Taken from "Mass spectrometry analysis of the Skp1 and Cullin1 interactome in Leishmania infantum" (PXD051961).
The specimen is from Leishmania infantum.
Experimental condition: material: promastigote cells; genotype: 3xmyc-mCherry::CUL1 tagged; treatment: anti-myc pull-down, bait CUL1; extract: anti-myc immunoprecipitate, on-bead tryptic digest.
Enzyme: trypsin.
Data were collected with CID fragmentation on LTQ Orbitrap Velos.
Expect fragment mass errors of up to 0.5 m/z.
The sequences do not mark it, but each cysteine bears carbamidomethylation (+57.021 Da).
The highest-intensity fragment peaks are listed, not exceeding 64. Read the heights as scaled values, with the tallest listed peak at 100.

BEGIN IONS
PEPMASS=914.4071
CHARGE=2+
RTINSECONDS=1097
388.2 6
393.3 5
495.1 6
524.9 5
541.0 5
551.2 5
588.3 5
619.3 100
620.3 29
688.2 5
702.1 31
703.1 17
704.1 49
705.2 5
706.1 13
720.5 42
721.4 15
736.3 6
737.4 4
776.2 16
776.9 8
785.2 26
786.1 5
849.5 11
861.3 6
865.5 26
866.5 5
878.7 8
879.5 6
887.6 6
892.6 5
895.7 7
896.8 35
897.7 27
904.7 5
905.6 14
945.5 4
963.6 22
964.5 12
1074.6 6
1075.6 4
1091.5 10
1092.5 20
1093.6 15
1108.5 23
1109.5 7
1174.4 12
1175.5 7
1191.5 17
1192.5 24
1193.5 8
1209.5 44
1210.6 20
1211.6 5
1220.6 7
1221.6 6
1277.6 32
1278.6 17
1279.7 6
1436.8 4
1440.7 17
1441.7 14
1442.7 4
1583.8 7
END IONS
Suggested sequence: VCQYGQENETPEFAR [99%]
Modifications: only the fixed ones | Calculated monoisotopic mass: 1826.7894 Da | Precursor mass error: +5.6 ppm | Intensity explained: 65% | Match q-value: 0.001 | Neutral mass: 1826.800 Da | Stretches of unproven order: V1-C2, P11-E12, F13-R15
Fragment assignments:
* 388.2 = b3
* 393.3 = y3
* 551.2 = b4
* 619.3 = y5
* 620.3 = y5 isotope
* 720.5 = y6
* 721.4 = y6 isotope
* 736.3 = b6
* 785.2 = y13^2+
* 849.5 = y7
* 865.5 = b7
* 866.5 = b7 isotope
* 905.6 = precursor-H2O^2+
* 945.5 = y8-H2O
* 963.6 = y8
* 964.5 = y8 isotope
* 1074.6 = y9-H2O
* 1091.5 = b9-NH3
* 1092.5 = y9
* 1093.6 = y9 isotope
* 1108.5 = b9
* 1109.5 = b9 isotope
* 1191.5 = b10-H2O
* 1192.5 = b10-NH3
* 1193.5 = b10-NH3 isotope
* 1209.5 = b10
* 1210.6 = b10 isotope
* 1220.6 = y10
* 1221.6 = y10 isotope
* 1277.6 = y11
* 1278.6 = y11 isotope
* 1440.7 = y12
* 1441.7 = y12 isotope